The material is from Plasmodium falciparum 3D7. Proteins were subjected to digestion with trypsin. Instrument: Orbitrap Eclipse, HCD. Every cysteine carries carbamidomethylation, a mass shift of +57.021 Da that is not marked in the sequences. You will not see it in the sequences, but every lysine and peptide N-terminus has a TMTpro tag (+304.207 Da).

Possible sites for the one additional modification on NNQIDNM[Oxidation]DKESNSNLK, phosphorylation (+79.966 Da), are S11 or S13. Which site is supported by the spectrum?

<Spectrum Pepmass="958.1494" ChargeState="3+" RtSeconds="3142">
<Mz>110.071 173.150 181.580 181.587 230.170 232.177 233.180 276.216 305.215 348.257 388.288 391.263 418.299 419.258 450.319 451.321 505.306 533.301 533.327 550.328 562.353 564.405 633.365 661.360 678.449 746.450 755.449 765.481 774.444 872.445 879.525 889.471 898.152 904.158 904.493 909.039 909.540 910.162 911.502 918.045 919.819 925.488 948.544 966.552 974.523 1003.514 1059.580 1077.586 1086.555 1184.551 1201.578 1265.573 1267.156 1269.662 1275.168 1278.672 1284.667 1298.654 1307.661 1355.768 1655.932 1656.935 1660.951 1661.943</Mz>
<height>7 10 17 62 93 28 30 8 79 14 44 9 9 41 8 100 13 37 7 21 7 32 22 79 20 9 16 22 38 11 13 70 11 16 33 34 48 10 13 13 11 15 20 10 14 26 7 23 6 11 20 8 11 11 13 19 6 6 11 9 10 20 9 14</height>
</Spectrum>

Putting the modification on S11 matches y4 at 765.481 and y5 at 879.525; putting it on S13 does not. The modified site is S11, giving NNQIDNM[Oxidation]DKES[Phospho]NSNLK.

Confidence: secure, 99%
Peak assignments:
305.215: intact tag
391.263: a1
419.258: b1
451.321: y1
505.306: a2
533.301: b2
562.353: internal KE
564.405: y2
633.365: a3
661.360: b3
678.449: y3
746.450: a4
755.449: y8-H3PO4²⁺
765.481: y4
774.444: b4
872.445: b5-NH3
879.525: y5
889.471: b5
925.488: parent-H3PO4³⁺
948.544: y6-H3PO4
1003.514: b6
1077.586: y7-H3PO4
1086.555: b7-CH4SO
1201.578: b8-CH4SO
1265.573: b8